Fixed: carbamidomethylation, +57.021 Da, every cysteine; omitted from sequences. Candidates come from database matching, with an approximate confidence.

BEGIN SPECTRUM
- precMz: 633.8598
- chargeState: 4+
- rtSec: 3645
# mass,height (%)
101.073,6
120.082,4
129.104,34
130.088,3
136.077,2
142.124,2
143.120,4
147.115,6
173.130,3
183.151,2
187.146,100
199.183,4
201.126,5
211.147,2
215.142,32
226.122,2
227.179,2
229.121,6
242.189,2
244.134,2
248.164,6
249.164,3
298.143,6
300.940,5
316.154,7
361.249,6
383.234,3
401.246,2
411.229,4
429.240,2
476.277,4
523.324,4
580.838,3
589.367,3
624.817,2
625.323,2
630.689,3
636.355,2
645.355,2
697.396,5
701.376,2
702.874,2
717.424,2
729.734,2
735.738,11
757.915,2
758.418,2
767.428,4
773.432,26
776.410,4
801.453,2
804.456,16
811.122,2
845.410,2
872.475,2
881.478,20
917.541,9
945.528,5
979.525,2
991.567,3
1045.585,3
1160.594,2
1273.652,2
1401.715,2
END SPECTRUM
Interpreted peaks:
147.115,y1 +K
248.164,y2 +T
361.249,y3 +L
476.277,y4 +D
589.367,y5 +I
717.424,y6 +Q
804.456,y7 +S
917.541,y8 +I
523.324,y9^2+ +K
580.838,y10^2+ +D
645.355,y11^2+ +E
702.874,y12^2+ +D
776.410,y13^2+ +F
881.478,y15^2+ +PL
945.528,y16^2+ +K
630.689,y16^3+
1045.585,y18^2+ +SI
697.396,y18^3+
735.738,y19^3+ +D
773.432,y20^3+ +L
811.122,y21^3+ +L
215.142,b2 +TL
129.104,y1-H2O
130.088,y1-NH3
636.355,y11-H2O^2+
872.475,y15-H2O^2+
187.146,a2
173.130,SI-CO internal
183.151,PL-CO internal
199.183,LL-CO internal
201.126,SI internal
211.147,PL internal
227.179,LL internal
229.121,LD internal
242.189,IK internal
244.134,DK internal
298.143,LDS-H2O internal
316.154,LDS internal
429.240,LLDS internal
101.073,imm Q
120.082,imm F
Candidate: TLLDSIKPLFDEDKISQIDLTK, 0.99
Formula: C114H190N26O38; Calculated mass: 2531.3734 Da; Bond coverage: 19 of 21; Observed mass: 2531.410 Da; Stretches of unproven order: S5-I6, P8-L9

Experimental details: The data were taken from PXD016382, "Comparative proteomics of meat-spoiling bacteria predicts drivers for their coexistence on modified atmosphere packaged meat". The sample: material: bacterial cells; medium: meat simulation medium; time: exponential growth phase. Protein digestion was performed with trypsin. Fragmentation by HCD; spectra measured on Q Exactive HF-X.